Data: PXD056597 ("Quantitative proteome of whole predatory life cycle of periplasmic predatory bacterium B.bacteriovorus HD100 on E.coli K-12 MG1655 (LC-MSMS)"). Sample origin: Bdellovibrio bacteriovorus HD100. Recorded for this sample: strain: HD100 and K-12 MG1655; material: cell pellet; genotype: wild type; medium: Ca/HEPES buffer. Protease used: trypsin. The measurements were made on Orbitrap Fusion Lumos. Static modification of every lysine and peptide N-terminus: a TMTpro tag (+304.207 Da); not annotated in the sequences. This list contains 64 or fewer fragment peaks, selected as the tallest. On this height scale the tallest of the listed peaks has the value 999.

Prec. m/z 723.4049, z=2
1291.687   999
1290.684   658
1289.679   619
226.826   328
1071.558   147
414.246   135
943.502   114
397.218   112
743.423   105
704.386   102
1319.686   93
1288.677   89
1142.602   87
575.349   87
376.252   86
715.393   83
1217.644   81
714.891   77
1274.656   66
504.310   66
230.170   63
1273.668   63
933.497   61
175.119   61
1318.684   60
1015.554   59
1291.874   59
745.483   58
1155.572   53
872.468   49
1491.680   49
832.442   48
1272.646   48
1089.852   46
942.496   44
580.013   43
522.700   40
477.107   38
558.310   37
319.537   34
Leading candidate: AQAEQTVPAAR
Estimated confidence: 99%
PTMs: only the fixed ones | Matched intensity: 19% | Cleavages seen: 8 of 10 | Observed mass: 1444.795 Da | Order not fixed by the main ion series: P8-A10
Ions assigned: 175.119: y1 | 376.252: b1 | 397.218: y4-NH3 | 414.246: y4 | 504.310: b2 | 575.349: b3 | 704.386: b4 | 714.891: p-NH3++ | 715.393: p-NH3++ 13C | 832.442: b5 | 933.497: b6 | 942.496: y9